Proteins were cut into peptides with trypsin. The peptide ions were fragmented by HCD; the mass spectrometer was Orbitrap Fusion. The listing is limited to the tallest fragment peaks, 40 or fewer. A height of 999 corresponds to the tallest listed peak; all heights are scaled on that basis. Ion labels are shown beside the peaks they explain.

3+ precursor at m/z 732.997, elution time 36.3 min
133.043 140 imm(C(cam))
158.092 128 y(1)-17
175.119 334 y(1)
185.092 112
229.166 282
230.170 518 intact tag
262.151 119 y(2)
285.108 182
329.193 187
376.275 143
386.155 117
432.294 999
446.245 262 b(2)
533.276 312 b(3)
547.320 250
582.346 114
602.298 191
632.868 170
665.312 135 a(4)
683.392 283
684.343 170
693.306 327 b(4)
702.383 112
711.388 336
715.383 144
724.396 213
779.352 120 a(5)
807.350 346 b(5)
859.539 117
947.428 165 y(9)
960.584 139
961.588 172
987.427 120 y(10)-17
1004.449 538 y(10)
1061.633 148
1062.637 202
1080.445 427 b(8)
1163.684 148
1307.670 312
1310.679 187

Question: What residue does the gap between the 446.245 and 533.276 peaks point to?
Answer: The residue matching the gap of 87.031 is serine (S), residue mass 87.032.

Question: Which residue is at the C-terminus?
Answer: Residue: arginine (R).

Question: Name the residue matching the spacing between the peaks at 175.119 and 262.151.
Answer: Gap 87.032: serine (S), residue mass 87.032.

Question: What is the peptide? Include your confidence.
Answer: [TMT6plex]-SESC[Carbamidomethyl]NASDIGGTNNNNASR (99%)